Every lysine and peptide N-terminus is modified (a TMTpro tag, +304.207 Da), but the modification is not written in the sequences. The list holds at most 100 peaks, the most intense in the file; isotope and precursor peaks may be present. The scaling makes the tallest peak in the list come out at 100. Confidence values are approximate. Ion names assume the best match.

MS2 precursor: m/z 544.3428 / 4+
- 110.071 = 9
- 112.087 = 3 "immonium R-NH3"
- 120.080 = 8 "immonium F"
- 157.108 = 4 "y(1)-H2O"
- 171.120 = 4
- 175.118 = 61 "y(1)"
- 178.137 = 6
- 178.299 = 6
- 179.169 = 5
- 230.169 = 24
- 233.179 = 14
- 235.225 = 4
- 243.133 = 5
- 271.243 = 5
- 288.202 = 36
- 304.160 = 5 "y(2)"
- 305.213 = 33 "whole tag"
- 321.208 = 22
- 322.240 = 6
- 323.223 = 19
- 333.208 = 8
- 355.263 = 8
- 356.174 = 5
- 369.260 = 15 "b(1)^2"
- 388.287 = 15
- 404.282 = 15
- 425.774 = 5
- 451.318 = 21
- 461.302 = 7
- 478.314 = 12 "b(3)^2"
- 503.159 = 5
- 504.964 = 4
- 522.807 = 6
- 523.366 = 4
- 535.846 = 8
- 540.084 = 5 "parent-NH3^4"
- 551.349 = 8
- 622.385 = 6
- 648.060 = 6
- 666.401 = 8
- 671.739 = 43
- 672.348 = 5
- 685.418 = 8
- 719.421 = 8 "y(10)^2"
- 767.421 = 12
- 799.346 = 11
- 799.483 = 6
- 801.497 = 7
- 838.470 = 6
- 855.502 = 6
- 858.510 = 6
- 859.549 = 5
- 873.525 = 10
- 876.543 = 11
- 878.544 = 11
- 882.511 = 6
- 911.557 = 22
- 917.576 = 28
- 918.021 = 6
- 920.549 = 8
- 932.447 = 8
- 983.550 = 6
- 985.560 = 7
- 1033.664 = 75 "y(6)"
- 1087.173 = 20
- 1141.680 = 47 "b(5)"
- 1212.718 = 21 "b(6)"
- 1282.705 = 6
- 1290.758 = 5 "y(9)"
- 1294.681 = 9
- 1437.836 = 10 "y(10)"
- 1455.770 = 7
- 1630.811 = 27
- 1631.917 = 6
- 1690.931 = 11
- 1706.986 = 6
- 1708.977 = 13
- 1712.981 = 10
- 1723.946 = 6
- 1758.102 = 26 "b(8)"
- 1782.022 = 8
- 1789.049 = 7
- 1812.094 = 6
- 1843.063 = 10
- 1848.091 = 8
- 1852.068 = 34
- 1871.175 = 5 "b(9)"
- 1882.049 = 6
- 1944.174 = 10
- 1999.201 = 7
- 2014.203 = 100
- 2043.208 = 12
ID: KFAADAIKLER
Confidence in the match: 99%
PTMs: only the fixed ones
Molecular formula: C81[13C]21H171N19[15N]6O25
Monoisotopic mass: 2173.3405 Da
Mass error: +0.8 ppm
Matched intensity: 28%
Bonds covered: 8 of 10
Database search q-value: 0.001
Source protein: Transaldolase (Taldo1, Q93092)
Protein positions: 314-324
Neutral mass: 2173.342 Da

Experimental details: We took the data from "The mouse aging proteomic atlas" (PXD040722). This one is from Mus musculus. The sample: strain: C57BL/6J; genotype: wild type; mixed in run: ages 6, 15, 24 and 30 months. Cleaved with trypsin. Spectra were acquired on Orbitrap Fusion Lumos.